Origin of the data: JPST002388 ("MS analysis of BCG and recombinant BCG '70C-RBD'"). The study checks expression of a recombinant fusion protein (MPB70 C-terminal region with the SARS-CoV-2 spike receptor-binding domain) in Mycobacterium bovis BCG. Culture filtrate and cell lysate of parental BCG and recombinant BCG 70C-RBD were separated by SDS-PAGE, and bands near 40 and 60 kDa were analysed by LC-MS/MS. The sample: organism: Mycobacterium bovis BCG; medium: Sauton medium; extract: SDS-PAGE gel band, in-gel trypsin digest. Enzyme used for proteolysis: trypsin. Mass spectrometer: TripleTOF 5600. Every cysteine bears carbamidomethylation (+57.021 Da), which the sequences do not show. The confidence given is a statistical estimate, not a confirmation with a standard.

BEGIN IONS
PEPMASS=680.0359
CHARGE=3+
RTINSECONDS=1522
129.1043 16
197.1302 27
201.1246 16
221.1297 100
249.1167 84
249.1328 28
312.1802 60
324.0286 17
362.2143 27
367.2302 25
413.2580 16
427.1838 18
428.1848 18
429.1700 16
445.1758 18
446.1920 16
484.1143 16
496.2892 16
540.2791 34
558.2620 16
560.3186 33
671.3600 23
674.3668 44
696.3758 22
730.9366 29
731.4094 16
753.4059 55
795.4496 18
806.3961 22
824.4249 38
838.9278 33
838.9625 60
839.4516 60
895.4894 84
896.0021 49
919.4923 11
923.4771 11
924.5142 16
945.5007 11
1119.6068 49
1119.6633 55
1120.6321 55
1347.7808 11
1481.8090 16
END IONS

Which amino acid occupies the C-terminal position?
Arginine, R.

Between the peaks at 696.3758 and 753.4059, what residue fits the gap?
The step is 57.0301; glycine (G) has residue mass 57.0215 and matches it.

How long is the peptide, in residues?
Residue count: 19.

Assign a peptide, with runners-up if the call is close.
{"TFISELDIPVVAGGVLDHR": "confident"}

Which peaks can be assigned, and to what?
y(2)+: 312.1802
y(4)+: 540.2791
y(6)+: 696.3758
y(7)+: 753.4059
y(8)+: 824.4249
y(11)+: 1119.6068
y(11)++: 560.3186
y(13)++: 674.3668
y(15)++: 795.4496
y(16)++: 838.9625
y(17)++: 895.4894
b(3)+: 362.2143
b(7)+: 806.3961
b(8)+: 919.4923
b(18)-H2O++: 923.4771
a(2)+: 221.1297
internal-PV: 197.1302
internal-IS: 201.1246

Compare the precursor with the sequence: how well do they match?
Using the theoretical m/z of 680.0371, one obtains an error of -1.8 ppm.

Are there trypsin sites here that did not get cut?
None present.